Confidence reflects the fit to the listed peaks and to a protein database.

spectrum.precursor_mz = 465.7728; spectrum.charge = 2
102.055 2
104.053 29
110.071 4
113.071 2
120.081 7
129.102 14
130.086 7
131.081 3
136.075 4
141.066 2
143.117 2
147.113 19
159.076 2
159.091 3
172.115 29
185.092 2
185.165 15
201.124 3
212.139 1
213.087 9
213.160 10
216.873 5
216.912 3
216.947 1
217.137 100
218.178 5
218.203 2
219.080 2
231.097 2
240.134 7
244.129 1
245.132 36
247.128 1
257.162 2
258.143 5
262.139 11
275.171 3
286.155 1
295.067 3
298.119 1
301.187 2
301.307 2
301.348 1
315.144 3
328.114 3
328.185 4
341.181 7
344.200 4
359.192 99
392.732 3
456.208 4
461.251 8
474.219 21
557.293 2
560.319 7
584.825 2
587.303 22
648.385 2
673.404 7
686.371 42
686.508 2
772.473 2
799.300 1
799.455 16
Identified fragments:
147.113  y1+
275.171  y2+
461.251  y3+
560.319  y4+
673.404  y5+
772.473  y6+
159.076  b2+
258.143  b3+
129.102  y1-H2O+
130.086  y1-NH3+
257.162  y2-H2O+
141.066  b2-H2O+
240.134  b3-H2O+
131.081  a2+
159.091  immonium W
Interpretation: GTVLVWQK
Probability correct: 90%
Elemental formula: C44H71N11O11 | Explained intensity: 15% | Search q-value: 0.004 | Measured neutral mass: 929.531 Da | Order not shown by the fragments: G1-T2
Probably co-isolated: MLVIDPDK, 2+, precursor 465.75. Ions: b2+ 245.132, y2+ 262.139, b3+ 344.200, y3+ 359.192, y4+ 474.219, y5+ 587.303, y6+ 686.371, y7+ 799.455

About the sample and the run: Organism: Mus musculus. Enzyme used for proteolysis: trypsin. Which instrument and fragmentation? Q Exactive HF and HCD.